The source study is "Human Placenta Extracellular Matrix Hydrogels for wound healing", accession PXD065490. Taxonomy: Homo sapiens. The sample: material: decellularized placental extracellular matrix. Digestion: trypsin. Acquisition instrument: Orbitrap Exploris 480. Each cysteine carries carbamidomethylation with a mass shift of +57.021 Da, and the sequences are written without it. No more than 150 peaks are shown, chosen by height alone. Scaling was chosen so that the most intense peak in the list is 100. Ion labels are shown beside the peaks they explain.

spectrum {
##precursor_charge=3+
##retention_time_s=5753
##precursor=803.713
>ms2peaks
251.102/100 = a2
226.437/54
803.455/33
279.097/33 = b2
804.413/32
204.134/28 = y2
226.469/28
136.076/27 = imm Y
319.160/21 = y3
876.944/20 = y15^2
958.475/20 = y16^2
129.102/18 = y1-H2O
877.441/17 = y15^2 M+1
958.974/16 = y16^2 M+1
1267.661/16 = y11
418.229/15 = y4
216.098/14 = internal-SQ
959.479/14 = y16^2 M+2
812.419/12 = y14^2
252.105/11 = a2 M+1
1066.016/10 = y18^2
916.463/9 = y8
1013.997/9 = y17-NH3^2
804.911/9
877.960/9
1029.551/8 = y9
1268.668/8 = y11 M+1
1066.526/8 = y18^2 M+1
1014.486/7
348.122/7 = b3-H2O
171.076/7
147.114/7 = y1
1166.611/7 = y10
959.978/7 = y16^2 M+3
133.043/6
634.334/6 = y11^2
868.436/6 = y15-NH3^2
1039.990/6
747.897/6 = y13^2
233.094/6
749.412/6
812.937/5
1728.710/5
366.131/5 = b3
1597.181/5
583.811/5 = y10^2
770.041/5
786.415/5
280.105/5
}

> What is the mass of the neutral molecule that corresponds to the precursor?
In daltons, 2408.117, from (m/z − 1.00728) × 3.

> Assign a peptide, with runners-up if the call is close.
DYSQYEENITHLQEQIVDGK [0.99]